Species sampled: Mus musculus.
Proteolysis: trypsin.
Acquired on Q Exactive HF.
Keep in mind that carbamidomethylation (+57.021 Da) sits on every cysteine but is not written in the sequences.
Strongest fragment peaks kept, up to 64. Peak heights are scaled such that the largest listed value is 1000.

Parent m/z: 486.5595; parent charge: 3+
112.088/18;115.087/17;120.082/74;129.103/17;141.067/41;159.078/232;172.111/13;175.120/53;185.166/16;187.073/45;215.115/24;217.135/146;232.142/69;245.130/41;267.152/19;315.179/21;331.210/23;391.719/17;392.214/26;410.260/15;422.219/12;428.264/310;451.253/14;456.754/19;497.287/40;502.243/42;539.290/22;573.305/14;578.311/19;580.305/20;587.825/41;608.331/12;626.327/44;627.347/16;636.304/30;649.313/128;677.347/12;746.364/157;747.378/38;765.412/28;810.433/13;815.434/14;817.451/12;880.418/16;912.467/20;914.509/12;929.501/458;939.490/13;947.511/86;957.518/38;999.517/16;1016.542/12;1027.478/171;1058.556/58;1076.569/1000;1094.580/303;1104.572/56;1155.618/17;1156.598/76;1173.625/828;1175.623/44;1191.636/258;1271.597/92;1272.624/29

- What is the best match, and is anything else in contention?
  DAPFFRES[+79.9663]PVGR [99%]

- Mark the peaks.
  {"y1": 175.12, "y2": 232.14, "y3": 331.21, "y4": 428.26, "y7": 880.42, "y8": 1027.48, "y10": 1271.60, "y10^2+": 636.30, "b2": 187.07, "y2-NH3": 215.12, "y5-H3PO4": 497.29, "y6-H3PO4": 626.33, "y7-H3PO4^2+": 391.72, "y8-H3PO4": 929.50, "y9-H3PO4": 1076.57, "y10-H3PO4": 1173.63, "a2": 159.08, "int(PF-CO)": 217.14, "int(PF)": 245.13, "int(PFFRE)": 677.35, "R-NH3 immonium": 112.09, "F immonium": 120.08}